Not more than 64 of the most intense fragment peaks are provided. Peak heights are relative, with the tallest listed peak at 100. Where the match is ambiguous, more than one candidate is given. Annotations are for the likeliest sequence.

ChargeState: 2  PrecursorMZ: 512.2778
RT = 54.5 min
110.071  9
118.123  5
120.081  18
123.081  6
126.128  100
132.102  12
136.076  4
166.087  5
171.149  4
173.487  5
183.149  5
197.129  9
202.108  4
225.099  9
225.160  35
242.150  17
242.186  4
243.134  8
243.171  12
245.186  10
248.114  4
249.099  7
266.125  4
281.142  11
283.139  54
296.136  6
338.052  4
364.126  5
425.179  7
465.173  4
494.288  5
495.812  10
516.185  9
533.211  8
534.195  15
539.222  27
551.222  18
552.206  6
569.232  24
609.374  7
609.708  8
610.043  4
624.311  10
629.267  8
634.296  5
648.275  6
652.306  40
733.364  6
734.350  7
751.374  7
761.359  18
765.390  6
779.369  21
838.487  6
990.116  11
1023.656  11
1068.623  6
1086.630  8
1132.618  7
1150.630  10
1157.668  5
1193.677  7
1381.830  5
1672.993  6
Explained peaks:
| m/z | ion |
|---|---|
| 132.10 | y1 |
| 245.19 | y2 |
| 266.13 | b2 |
| 569.23 | b5 |
| 779.37 | b7 |
| 248.11 | b2-H2O |
| 249.10 | b2-NH3 |
| 364.13 | b3-NH3 |
| 465.17 | b4-NH3 |
| 551.22 | b5-H2O |
| 552.21 | b5-NH3 |
| 648.28 | b6-H2O |
| 761.36 | b7-H2O |
| 751.37 | a7 |
| 110.07 | immonium H |
Candidates, best first: {"QHDTSPLLL": "99%"}
Modifications: none
Formula: C45H74N12O15
Calculated mass: 1022.5397 Da
Precursor error: +1.4 ppm
Matched intensity: 21%
From protein: TRAF-interacting protein with FHA domain-containing protein B (TIFAB, Q6ZNK6)
Probably mixed in: SHAENILQI (2+), giving b2 225.10, b3 296.14, b4 425.18, b5 539.22, b6 652.31, b7 765.39

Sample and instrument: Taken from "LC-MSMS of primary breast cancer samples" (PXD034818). The origin of the sample is Homo sapiens. The study characterized the MHC class I immunopeptidome of primary breast tumours from two subtypes, hormone-receptor positive and triple negative, to find tumour-specific and tumour-associated antigens for immunotherapy. Peptide identifications were made against personalized proteogenomic databases built from each tumour's RNA-Seq data. This deposit holds a subset of the tumours, several injected twice. Recorded for this sample: material: primary breast tumour tissue; clinical group: breast cancer; treatment: none (no chemotherapy before resection); extract: MHC class I-associated peptides. Enzyme field: none; sample not digested. Spectrometer: Orbitrap Fusion.